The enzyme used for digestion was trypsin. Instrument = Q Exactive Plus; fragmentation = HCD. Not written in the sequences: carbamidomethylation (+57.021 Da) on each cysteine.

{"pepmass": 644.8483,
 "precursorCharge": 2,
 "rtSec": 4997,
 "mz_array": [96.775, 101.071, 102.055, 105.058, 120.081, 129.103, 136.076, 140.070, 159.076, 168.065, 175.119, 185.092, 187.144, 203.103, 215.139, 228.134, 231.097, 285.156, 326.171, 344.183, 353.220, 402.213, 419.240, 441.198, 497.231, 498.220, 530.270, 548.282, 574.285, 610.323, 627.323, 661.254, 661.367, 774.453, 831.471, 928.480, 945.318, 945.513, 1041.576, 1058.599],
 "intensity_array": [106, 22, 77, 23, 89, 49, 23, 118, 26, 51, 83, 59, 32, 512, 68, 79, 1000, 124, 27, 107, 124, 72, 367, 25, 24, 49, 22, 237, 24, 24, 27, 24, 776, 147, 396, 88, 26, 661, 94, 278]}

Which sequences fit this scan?
* TEINGIIEPFR | near certain, 99%

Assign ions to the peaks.
102.06 immonium E
120.08 immonium F
175.12 y1
203.10 a2
228.13 int. IN
231.10 b2
285.16 int. ING
326.17 b3-H2O
344.18 b3
402.21 y3-NH3
419.24 y3
441.20 b4-NH3
497.23 b5-H2O
498.22 b5-NH3
530.27 y4-H2O
548.28 y4
610.32 b6-H2O
661.37 y5
774.45 y6
831.47 y7
928.48 y8-NH3
945.51 y8
1041.58 y9-NH3
1058.60 y9

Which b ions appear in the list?
b2 and b3.

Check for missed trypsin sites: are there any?
Missed cleavages: none.